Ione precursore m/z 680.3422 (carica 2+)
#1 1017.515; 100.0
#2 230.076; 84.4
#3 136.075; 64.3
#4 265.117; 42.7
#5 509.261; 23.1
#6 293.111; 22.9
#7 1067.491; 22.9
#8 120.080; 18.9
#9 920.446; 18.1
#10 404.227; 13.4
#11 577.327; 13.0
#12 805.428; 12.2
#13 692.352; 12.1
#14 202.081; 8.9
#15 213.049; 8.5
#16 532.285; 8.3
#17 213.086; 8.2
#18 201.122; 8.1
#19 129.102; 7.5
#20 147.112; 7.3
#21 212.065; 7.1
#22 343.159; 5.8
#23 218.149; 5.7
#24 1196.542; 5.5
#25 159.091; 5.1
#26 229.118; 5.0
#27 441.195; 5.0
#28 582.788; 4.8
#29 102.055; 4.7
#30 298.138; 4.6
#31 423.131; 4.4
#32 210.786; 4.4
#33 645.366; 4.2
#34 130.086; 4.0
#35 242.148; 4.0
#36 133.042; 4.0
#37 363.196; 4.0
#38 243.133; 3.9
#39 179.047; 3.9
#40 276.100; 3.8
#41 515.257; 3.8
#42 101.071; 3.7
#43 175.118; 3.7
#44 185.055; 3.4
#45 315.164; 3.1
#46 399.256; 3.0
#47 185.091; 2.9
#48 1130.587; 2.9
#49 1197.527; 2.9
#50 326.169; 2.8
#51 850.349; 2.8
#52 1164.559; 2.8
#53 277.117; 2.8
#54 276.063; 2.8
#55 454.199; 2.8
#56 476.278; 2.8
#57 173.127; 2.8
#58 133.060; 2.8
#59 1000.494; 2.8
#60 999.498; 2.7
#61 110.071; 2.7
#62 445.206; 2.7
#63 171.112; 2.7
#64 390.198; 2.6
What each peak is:
1017.515,y9
230.076,b2
509.261,y9²⁺
577.327,y5
692.352,y6
202.081,a2
213.049,b2-NH3
213.086,int. PD
201.122,int. DL-CO
212.065,b2-H2O
343.159,b3
229.118,int. DL
441.195,int. PDLD
363.196,y3
175.118,y1
315.164,a3
185.091,int. PD-CO
326.169,int. LPD
476.278,y4
1000.494,y9-NH3
999.498,y9-H2O
Putative peptide: DNLPDLDTLTSR
Posterior probability: 99%
Modified residues: none; Formula: C56H94N16O23; Theoretical neutral mass: 1358.6678 Da; Precursor mass error: +1.5 ppm; Cleavages seen: 7 of 11; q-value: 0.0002; From protein: Sperm-associated antigen 17-like isoform X1 (LOC116290237, A0A6P8HDG3); Neutral mass: 1358.670 Da

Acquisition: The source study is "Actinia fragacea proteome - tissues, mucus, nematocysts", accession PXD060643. Taxon: Actinia fragacea. Experimental condition: extract: SDT buffer protein extract, trypsin digest. Digested with trypsin. Mass spectrometer: Q Exactive HF.